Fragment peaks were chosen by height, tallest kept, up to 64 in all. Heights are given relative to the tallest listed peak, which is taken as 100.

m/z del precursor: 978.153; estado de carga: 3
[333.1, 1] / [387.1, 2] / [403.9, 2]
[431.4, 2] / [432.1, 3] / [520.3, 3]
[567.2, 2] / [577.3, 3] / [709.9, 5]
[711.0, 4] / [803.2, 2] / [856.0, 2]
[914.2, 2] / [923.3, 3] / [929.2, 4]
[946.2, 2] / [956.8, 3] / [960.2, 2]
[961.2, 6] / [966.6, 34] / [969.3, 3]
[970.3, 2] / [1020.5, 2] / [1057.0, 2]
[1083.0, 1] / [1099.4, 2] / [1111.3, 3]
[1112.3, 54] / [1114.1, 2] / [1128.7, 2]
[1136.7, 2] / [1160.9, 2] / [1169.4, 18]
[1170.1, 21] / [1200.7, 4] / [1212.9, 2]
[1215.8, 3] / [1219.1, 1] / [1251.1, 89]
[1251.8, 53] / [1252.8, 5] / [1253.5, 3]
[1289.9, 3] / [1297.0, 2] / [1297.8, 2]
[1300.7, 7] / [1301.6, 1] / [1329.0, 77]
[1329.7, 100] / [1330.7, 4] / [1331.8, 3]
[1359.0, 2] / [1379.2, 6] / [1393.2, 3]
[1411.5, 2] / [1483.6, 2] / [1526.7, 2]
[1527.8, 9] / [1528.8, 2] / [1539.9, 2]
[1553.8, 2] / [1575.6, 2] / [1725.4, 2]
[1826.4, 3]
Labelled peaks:
1251.1  y23^2
1329.0  y25^2
1112.3  y21^2
1170.1  y22^2
1300.7  y24^2
577.3  b5-18
432.1  b4
1393.2  y26^2
1215.8  b22^2
914.2  y17^2
Best hit: FQGVYDPSVLTSVFGTGM(+15.99)NIYHEAGVK (confident)
Modifications: oxidation on M18
Elemental formula: C133H198N32O41S
Calculated mass: 2931.4113 Da
Bonds covered: 8 of 26
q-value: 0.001
From protein: Glycogen synthase (glgA, A0A2T5IN53)
Observed mass: 2931.437 Da
Order not shown by the fragments: P7-L10, T11-H22, E23-K27

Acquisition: Material from Trichococcus patagoniensis was analysed. Conditions of this sample: strain: DSM 18806T; material: cells; treatment: growth at 30 °C; extract: French press lysate, in-gel tryptic digest; fraction: gel slice b. The peptides result from digestion with trypsin. The measurements used LTQ Orbitrap as the mass spectrometer and CID for fragmentation. Fragment tolerance: 0.5 m/z.